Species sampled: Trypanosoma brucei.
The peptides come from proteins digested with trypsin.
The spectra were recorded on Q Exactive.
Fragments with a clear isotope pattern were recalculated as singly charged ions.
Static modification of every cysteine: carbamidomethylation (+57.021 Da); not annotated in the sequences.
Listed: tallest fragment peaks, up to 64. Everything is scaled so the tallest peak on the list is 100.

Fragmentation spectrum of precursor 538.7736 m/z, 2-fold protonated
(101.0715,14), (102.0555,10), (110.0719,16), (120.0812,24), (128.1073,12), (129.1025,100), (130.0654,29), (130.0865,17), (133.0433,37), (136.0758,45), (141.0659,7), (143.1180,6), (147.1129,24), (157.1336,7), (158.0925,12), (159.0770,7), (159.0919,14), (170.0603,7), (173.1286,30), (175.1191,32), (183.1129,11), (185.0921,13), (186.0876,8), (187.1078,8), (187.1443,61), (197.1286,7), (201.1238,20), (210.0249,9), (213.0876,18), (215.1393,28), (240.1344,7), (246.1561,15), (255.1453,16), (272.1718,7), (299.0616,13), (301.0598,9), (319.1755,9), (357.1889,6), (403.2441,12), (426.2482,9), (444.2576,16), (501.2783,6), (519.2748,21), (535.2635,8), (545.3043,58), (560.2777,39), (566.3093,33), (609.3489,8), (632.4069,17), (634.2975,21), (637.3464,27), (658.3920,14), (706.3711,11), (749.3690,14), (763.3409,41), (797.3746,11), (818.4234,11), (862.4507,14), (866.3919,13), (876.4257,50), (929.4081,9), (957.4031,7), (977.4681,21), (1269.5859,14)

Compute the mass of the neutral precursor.
1075.533 Da. Working: subtract the proton mass 1.00728 from the m/z, then multiply by 2.

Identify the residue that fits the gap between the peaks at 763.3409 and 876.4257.
With a residue mass of 113.0841, leucine or isoleucine (L/I) matches the gap of 113.0848.

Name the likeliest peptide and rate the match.
- VTLEDVNMR | 0.99

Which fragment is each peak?
immonium E	102.06
y1-NH3	158.09
a2	173.13
y1	175.12
b2-H2O	183.11
b2	201.12
y4	519.27
y5	634.30
y6	763.34
y7	876.43
y8	977.47

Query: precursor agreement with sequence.
The calculated value is m/z 538.7739, and the resulting error is -0.5 ppm.